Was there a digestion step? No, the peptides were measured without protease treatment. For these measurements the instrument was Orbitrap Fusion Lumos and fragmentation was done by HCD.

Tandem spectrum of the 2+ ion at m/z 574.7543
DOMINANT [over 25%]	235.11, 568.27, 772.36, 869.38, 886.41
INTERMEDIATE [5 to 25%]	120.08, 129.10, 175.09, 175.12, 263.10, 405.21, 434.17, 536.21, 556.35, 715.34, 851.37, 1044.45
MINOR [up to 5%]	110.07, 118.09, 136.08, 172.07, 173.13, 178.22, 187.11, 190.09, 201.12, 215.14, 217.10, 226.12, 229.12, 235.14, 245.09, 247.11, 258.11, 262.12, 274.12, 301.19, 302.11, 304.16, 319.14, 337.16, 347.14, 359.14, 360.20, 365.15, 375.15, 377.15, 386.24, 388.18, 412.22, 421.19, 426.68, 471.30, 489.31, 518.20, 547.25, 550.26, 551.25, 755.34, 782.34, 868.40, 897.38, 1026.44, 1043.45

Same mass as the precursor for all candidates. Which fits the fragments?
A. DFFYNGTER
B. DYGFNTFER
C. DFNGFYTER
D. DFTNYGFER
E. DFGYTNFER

C. Ion matches (b and y): 5 for A, 2 for B, 10 for C, 4 for D and 4 for E.

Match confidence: almost certain, 99%
Marked peaks:
120.08,imm F
136.08,imm Y
172.07,internal NG
175.12,y1
235.11,a2
245.09,b2-H2O
262.12,internal FN
263.10,b2
304.16,y2
319.14,internal FNG
359.14,b3-H2O
377.15,b3
388.18,y3-NH3
405.21,y3
434.17,b4
550.26,y4-H2O
551.25,y4-NH3
568.27,y4
715.34,y5
755.34,y6-NH3
772.36,y6
868.40,y7-H2O
869.38,y7-NH3
886.41,y7